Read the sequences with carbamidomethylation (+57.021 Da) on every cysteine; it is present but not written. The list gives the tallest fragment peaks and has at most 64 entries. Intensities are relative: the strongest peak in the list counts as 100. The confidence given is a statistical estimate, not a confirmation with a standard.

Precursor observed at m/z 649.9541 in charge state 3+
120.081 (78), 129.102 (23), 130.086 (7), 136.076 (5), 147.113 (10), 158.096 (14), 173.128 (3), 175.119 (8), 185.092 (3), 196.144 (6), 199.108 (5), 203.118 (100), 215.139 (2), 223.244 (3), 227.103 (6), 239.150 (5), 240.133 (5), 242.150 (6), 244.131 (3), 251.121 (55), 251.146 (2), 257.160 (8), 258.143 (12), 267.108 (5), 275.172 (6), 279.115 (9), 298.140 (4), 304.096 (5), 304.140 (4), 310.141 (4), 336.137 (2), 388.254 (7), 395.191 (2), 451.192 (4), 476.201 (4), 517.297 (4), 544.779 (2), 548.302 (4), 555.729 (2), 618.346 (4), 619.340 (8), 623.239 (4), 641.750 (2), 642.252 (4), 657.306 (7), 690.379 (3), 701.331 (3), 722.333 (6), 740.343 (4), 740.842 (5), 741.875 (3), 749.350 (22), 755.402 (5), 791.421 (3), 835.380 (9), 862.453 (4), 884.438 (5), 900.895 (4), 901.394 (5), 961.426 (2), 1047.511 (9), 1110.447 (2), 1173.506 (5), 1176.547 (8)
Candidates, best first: {"FMGDPSHEYEHTELQK": "almost certain"}
Monoisotopic mass: 1946.8469 Da
Share of listed intensity explained: 58%
Bonds covered: 14 of 15
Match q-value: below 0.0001
Protein: Radial spoke head protein 9 homolog (Rsph9, Q9D9V4)
Residues: 103-118
Species: Mus musculus
Order not fixed by the main ion series: P5-S6
Annotated peaks:
147.113 y1
275.172 y2
388.254 y3
517.297 y4
618.346 y5
755.402 y6
884.438 y7
1047.511 y8
1176.547 y9
657.306 y10++
749.350 y12++
835.380 y14++
900.895 y15++
279.115 b2
336.137 b3
129.102 y1-H2O
130.086 y1-NH3
257.160 y2-H2O
258.143 y2-NH3
740.343 y12-H2O++
740.842 y12-NH3++
251.121 a2
185.092 int PS
242.150 int LQ
267.108 int HE
304.096 int MGD
451.192 int PSHE
120.081 immonium F
136.076 immonium Y
901.394 y15++ iso1

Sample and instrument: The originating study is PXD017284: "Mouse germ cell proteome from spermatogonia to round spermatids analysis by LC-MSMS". The sample is from Mus musculus. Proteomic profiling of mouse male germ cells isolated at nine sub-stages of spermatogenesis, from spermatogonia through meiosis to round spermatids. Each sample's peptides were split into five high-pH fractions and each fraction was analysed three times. Experimental condition: material: male germ cells; time: round spermatids; fraction: fraction 1. The peptides result from digestion with trypsin. Fragmentation: HCD; instrument: Q Exactive HF.